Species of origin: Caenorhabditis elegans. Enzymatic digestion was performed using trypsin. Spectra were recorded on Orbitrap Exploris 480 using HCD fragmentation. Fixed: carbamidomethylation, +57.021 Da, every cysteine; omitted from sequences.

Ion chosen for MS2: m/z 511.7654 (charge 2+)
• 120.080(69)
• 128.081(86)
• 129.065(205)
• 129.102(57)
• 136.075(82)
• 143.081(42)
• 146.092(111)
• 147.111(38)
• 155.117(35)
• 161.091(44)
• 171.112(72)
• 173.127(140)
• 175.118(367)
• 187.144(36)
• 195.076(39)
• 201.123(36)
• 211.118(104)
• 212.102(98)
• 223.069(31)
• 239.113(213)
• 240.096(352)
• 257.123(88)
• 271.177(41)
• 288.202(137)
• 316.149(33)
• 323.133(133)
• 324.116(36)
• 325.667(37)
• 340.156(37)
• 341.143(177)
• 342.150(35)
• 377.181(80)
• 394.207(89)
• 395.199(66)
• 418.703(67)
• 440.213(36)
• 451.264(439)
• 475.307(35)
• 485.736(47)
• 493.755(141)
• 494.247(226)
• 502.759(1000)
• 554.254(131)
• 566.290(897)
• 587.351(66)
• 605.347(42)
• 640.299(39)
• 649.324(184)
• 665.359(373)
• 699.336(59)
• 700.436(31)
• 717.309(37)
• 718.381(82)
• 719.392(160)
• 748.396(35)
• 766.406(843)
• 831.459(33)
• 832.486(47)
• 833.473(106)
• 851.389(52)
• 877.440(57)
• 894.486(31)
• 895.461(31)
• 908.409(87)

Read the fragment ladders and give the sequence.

Precursor (2+) at m/z 511.7654: neutral mass 1021.516 Da.

y ions: C-terminus first, starting mass water plus a proton (19.018):
y1 175.118: +156.100 = R
y2 288.202: +113.084 = L/I
y3 451.264: +163.062 = Y
y4 566.290: +115.026 = D
y5 665.359: +99.069 = V
y6 766.406: +101.047 = T
The whole peptide (MH+) lies 256.12 above the last y ion, matching perhaps Q + Q

The steps fix (256.12 Da)TVDYLR, where a mass stands for residues that they leave open. Mass does not tell L from I, so L stands for either.

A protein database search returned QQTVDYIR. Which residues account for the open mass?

- QQ: calculated 256.117, observed 256.12
Its calculated mass is 1021.519 Da, and the precursor gives 1021.516.

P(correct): 99%
Matched peaks: 175.118 = y1, 288.202 = y2, 451.264 = y3, 566.290 = y4, 665.359 = y5, 766.406 = y6, 257.123 = b2, 271.177 = y2-NH3, 748.396 = y6-H2O, 877.440 = y7-NH3, 239.113 = b2-H2O, 240.096 = b2-NH3, 340.156 = b3-H2O, 341.143 = b3-NH3, 440.213 = b4-NH3, 554.254 = b5-H2O, 502.759 = prec-H2O²⁺, 173.127 = internal-TV-CO, 201.123 = internal-TV, 316.149 = internal-TVD, 136.075 = imm Y